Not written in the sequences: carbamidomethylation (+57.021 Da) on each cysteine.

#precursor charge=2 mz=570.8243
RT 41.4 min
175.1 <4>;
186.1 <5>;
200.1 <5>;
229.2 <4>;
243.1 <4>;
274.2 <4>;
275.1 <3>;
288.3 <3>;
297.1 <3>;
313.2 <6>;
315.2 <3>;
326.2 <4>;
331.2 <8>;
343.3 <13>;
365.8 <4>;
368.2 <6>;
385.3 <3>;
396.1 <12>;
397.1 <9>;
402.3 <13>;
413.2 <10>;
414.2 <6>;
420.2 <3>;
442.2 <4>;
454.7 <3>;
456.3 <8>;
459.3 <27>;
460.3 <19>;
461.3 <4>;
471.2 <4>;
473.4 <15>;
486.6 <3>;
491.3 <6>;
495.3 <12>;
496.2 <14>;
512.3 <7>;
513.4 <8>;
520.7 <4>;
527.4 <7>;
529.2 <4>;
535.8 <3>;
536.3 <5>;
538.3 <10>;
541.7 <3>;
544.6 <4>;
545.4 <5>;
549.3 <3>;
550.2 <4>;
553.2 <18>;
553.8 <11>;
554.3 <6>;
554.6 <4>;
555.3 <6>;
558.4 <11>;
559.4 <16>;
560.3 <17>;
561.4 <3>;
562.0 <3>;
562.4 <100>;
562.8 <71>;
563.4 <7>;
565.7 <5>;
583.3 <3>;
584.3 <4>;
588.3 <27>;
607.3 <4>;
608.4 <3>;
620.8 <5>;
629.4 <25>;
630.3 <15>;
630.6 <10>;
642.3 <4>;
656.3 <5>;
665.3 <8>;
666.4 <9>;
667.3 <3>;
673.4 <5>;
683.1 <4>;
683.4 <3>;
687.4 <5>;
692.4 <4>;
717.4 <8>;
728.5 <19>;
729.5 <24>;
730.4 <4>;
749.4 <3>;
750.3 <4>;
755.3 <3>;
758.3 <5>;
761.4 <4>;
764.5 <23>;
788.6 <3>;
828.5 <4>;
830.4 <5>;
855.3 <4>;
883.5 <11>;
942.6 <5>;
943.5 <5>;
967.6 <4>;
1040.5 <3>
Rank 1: QANVVAVGQVR - 99%
Precursor error: -6.2 ppm | Explained intensity: 18% | Backbone bonds with an ion: 8 of 10 | Taxon: Prymnesium parvum
Peaks accounted for: 175.1 is y1, 200.1 is b2, 274.2 is y2, 297.1 is b3-NH3, 396.1 is b4-NH3, 402.3 is y3, 413.2 is b4, 459.3 is y4, 495.3 is b5-NH3, 512.3 is b5, 558.4 is y5, 583.3 is b6, 629.4 is y6, 728.5 is y7

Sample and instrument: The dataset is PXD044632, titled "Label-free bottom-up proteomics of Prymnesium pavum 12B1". The sample was obtained from Prymnesium parvum. Recorded for this sample: strain: 12B1; material: lyophilized cell pellet; extract: tryptic peptides (urea/SDS lysate). Digestion enzyme: trypsin. Recorded with CID fragmentation (instrument: Orbitrap Fusion). Fragment m/z values are accurate only to about 0.5.